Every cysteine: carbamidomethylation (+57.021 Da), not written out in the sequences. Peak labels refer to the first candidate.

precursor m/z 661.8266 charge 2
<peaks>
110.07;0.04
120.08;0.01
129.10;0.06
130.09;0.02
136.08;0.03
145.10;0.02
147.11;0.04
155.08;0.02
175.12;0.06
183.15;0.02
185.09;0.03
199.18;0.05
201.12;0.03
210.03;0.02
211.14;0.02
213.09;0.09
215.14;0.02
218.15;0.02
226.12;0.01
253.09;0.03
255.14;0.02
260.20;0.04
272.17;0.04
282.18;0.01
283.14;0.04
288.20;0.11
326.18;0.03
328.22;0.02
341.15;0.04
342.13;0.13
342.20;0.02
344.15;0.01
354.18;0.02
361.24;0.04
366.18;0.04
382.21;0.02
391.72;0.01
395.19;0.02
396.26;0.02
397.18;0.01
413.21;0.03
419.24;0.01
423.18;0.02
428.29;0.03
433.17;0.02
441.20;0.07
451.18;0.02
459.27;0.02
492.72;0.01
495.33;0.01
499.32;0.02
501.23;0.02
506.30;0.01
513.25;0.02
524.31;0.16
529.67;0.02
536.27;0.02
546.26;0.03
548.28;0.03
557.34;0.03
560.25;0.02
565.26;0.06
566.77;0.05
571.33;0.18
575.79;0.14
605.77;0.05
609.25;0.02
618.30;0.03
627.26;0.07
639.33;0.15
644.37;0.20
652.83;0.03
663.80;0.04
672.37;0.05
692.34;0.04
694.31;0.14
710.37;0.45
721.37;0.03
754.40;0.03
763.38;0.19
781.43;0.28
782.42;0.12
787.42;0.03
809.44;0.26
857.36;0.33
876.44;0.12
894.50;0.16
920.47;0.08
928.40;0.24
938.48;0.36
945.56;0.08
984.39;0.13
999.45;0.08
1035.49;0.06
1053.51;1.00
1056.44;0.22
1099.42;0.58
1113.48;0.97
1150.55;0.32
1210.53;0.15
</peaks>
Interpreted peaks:
129.10	y1-H2O
130.09	y1-NH3
136.08	imm. Y
145.10	a2
147.11	y1
155.08	b2-H2O
260.20	y2
342.13	PDQ(+0.98) internal
344.15	DQ(+0.98)V internal
361.24	y3
441.20	PDQ(+0.98)V internal
506.30	y4-H2O
524.31	y4
566.77	y10-H2O^2
575.79	y10^2
627.26	PDQ(+0.98)VAD internal
639.33	y5
710.37	y6
809.44	y7
920.47	y8-H2O
938.48	y8
1035.49	y9-H2O
1053.51	y9
Peptide: ATPDQ(+0.98)VADYTLK (99%)
Chemical formula: C58H91N13O22
Calculated mass: 1321.6402 Da
Mass error: -1.1 ppm
Bonds covered: 10 of 11
Observed mass: 1321.639 Da

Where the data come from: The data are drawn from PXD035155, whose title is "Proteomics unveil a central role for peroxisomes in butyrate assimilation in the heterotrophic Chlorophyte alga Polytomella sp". Sample from Polytomella sp. SAG 198.80. The study asks which metabolic pathways let the non-photosynthetic green alga Polytomella sp. assimilate butyrate, a volatile fatty acid found in dark fermentation effluents. Cells were grown on acetate or butyrate at 1 gC/L, sampled in exponential phase and compared by label-free quantitative proteomics, with three biological replicates per carbon source. Sample details: strain: SAG 198.80; material: cells; medium: HBP medium with butyrate (1 gC/L); time: exponential growth phase. Protein digestion was performed with trypsin. Which instrument? Q Exactive HF.